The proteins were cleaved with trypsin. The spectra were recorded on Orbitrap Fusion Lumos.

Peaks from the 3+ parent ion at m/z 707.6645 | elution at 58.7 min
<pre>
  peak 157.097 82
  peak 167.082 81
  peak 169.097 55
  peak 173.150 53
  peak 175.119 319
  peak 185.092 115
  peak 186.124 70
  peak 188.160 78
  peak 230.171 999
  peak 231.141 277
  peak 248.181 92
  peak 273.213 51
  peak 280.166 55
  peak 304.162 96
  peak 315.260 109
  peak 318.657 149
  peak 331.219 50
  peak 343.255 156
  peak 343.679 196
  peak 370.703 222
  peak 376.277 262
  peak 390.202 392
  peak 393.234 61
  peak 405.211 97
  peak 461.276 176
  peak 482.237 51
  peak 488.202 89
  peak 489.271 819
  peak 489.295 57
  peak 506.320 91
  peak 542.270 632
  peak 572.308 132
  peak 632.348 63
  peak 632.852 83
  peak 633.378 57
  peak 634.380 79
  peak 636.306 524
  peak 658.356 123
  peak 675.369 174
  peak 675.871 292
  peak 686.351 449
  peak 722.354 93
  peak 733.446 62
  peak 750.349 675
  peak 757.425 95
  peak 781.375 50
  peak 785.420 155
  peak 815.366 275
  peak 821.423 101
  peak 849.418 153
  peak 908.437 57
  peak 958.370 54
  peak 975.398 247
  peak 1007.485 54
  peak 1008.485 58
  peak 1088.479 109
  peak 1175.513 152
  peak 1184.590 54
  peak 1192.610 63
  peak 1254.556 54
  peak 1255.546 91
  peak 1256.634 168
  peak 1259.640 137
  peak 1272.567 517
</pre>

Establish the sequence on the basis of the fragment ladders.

The precursor ion at m/z 707.6645 carries charge 3+, so its neutral mass is 2119.972 Da.

Beginning at water plus a proton (19.018), read the y ions from the C-terminus:
y1 175.119: +156.101 = R
y2 304.162: +129.043 = E
y3 405.211: +101.049 = T
y4 542.270: +137.059 = H
y ion 815.366: +273.096 = a gap consistent with C(+57.02) + L/I, or S + W
y ion 975.398: +160.032 = C(+57.02)
y ion 1088.479: +113.081 = L/I
y ion 1175.513: +87.034 = S
y ion 1272.567: +97.054 = P
Difference between MH+ and the last y ion: 848.41 = an open gap

For the b series, read from the N-terminus and start from a proton (1.007):
b1 390.202: +389.195 = C(+57.02) with the terminal +229.16
b2 489.271: +99.069 = V
b3 636.306: +147.035 = M(+15.99)
b4 750.349: +114.043 = N
b5 849.418: +99.069 = V

From these steps alone: (tmt)-C(cam)VM(ox)NVPSLC(cam)(273.096 Da)HTER. I and L are not distinguished.

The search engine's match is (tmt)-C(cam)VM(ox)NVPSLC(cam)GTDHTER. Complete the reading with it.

The gap of 273.096 is GTD, calculated 273.096.
Calculated mass 2119.965 Da; observed 2119.972 Da.

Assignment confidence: near certain
What each peak is:
| m/z | ion |
|---|---|
| 157.097 | internal PS-28 |
| 167.082 | internal PS-18 |
| 175.119 | y1 |
| 185.092 | internal PS |
| 230.171 | whole tag |
| 304.162 | y2 |
| 390.202 | b1 |
| 405.211 | y3 |
| 461.276 | a2 |
| 488.202 | y8^2+ |
| 489.271 | b2 |
| 542.270 | y4 |
| 572.308 | b3-64 |
| 636.306 | b3 |
| 686.351 | b4-64 |
| 722.354 | a4 |
| 750.349 | b4 |
| 785.420 | b5-64 |
| 815.366 | y7 |
| 821.423 | a5 |
| 849.418 | b5 |
| 958.370 | y8-17 |
| 975.398 | y8 |
| 1088.479 | y9 |
| 1175.513 | y10 |
| 1254.556 | y11-18 |
| 1255.546 | y11-17 |
| 1272.567 | y11 |